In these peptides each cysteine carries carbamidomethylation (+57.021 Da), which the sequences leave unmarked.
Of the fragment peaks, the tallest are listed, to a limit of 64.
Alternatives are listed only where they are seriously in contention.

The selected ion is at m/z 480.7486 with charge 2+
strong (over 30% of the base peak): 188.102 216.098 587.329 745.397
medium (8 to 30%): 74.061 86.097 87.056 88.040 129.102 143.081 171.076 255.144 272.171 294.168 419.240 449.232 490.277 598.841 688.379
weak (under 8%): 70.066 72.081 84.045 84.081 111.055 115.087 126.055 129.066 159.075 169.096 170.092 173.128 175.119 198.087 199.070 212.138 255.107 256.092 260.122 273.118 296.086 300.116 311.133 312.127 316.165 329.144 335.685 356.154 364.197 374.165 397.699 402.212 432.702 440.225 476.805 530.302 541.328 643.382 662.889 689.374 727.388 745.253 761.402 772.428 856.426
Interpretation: NTGTPAFPR
How sure: firm
Elemental formula: C42H65N13O13
Error: +0.2 ppm
Bond coverage: 7 of 8
From protein: Glycosyltransferase (BATR1942_14760, A0ABM5M178)
Position in protein: 101-109
Species: Bacillus atrophaeus
Order not fixed by the main ion series: N1-T2
Fragment annotation:
- immonium P, 70.066
- immonium T, 74.061
- a1, 87.056
- internal TG, 159.075
- internal PA, 169.096
- y1, 175.119
- a2, 188.102
- b2-H2O, 198.087
- b2-NH3, 199.070
- b2, 216.098
- b3-H2O, 255.107
- y2-NH3, 255.144
- b3-NH3, 256.092
- internal TGT, 260.122
- y2, 272.171
- b3, 273.118
- y5(2+), 294.168
- internal PAF, 316.165
- y6-H2O(2+), 335.685
- b4-H2O, 356.154
- y7-H2O(2+), 364.197
- b4, 374.165
- y3-NH3, 402.212
- y3, 419.240
- y4, 490.277
- y5, 587.329
- y6, 688.379
- y7-H2O, 727.388
- y7, 745.397

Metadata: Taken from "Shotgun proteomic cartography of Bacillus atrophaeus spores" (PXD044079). The analysed material came from Bacillus atrophaeus ATCC 9372. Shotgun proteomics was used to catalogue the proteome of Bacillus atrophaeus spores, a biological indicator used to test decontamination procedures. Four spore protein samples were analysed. Recorded for this sample: strain: ATCC 9372; material: spores; extract: SDS-PAGE single band, trypsin digest. The digestion used trypsin. Source instrument: Q Exactive HF.